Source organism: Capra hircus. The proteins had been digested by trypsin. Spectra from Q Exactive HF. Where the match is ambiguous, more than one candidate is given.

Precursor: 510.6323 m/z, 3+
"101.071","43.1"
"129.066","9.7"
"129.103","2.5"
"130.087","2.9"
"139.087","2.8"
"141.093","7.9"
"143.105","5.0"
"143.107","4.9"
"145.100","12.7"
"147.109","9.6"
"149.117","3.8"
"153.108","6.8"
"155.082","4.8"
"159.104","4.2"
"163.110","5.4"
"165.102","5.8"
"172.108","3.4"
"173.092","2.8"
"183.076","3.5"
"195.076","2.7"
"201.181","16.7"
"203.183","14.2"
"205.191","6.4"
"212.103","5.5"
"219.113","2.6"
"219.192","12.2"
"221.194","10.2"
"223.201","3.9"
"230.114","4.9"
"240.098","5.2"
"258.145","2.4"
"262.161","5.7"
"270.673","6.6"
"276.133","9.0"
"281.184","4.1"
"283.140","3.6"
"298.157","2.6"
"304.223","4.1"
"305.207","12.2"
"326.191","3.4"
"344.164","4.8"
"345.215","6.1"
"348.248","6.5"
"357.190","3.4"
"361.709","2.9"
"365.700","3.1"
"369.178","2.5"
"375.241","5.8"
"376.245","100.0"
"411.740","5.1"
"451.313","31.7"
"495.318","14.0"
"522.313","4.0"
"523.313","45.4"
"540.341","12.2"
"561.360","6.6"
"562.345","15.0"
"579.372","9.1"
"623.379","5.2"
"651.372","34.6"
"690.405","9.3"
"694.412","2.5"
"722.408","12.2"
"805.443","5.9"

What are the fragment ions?
451.313: y1; 579.372: y2; 376.245: b1; 523.313: b2; 651.372: b3; 722.408: b4; 561.360: y2-H2O; 562.345: y2-NH3; 690.405: y3-NH3; 805.443: b5-H2O; 348.248: a1; 495.318: a2; 623.379: a3; 694.412: a4; 155.082: int. AT-H2O; 173.092: int. AT; 276.133: int. FQ; 101.071: imm(Q); 305.207: cleaved tag

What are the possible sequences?
[+304.2054]-AFQATQQK[+304.2054]
Posterior probability: 99%

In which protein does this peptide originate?
Histone-lysine N-methyltransferase SETD7 (SETD7, A0A452E0J4), residues 400 to 407; it is shared, with other genes numbering 2.

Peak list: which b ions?
b1, b2, b3 and b4.

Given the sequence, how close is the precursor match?
Since the calculated m/z is 510.6347, the error works out to -4.7 ppm.